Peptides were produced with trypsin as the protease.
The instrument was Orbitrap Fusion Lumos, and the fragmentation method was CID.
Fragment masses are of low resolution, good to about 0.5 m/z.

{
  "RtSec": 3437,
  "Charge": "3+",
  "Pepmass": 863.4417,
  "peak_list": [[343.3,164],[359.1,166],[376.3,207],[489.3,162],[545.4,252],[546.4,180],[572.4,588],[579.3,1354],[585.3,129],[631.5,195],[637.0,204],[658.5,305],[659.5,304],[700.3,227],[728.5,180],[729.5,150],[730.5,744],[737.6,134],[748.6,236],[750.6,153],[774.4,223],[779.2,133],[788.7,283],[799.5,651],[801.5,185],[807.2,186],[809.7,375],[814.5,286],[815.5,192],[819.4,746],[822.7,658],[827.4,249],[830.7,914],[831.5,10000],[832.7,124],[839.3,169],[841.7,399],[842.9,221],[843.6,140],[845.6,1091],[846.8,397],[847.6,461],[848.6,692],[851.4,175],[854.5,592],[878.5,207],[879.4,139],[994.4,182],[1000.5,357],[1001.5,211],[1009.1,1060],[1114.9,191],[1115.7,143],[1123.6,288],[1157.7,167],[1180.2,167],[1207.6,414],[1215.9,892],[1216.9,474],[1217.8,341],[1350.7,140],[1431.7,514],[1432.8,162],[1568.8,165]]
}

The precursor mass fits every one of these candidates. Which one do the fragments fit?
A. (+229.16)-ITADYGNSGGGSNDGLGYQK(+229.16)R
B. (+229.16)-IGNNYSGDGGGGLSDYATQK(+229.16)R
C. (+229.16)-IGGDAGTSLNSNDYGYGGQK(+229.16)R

Best fit: C

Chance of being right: 0.98
Assigned peaks:
572.4	b4
579.3	y8^2
637.0	y9^2
700.3	b6
730.5	y19^3
774.4	y5
1009.1	y17^2
1123.6	y20^2
1207.6	b20^2
1431.7	b13
1432.8	b13 iso1